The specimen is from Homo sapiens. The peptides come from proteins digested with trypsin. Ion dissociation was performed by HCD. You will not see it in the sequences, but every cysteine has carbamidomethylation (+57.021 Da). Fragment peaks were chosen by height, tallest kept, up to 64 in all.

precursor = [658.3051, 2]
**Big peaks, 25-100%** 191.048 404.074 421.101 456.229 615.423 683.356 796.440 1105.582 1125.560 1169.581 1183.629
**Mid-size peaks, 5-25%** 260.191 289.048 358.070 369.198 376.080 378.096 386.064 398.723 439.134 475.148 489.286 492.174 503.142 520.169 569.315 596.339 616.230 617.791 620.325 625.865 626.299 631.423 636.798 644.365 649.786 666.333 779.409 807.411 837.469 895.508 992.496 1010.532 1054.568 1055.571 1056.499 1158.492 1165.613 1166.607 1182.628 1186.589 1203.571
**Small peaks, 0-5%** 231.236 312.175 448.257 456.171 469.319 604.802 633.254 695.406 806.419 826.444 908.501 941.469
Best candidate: (+43.01)-M(+15.99)DDVINISGHR (firm, 99%)
Modified residues: carbamylation on the N-terminus and oxidation on M1
Intensity explained: 42%
Cleavages seen: 9 of 10
Matched peaks: b1 at 191.048; y2 at 312.175; y3 at 369.198; y7++ at 398.723; b3 at 421.101; y8++ at 448.257; b4-CH4SO at 456.171; y4 at 456.229; a4 at 492.174; b4 at 520.169; y5 at 569.315; b5 at 633.254; precursor-NH3++ at 649.786; y6-NH3 at 666.333; y6 at 683.356; y7-NH3 at 779.409; y7 at 796.440; y8 at 895.508; y9 at 1010.532; y10 at 1125.560